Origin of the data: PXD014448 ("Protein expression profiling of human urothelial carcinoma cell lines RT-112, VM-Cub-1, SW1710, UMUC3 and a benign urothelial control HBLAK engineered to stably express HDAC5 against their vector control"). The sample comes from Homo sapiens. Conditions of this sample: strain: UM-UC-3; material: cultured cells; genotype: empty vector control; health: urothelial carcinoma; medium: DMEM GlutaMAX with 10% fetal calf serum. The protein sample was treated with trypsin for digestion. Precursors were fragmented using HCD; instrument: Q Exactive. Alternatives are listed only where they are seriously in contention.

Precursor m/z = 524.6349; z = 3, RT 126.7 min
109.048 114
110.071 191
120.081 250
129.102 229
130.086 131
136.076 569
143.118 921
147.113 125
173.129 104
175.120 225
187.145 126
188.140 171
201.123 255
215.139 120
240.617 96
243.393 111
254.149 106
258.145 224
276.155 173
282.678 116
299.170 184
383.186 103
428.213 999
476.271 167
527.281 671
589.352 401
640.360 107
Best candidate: [Carbamidomethyl]-LQEVIETLLSLEK
Conf.: moderate
Measured neutral mass: 1570.883 Da
Annotated peaks: y1-H2O = 129.10; y1-NH3 = 130.09; a1 = 143.12; y1 = 147.11; int LS-CO = 173.13; int TL-CO = 187.15; int LS = 201.12; int TL = 215.14; y2-H2O = 258.15; y2 = 276.16; b2 = 299.17; b3 = 428.21; y4 = 476.27; b4 = 527.28; y5 = 589.35; b5 = 640.36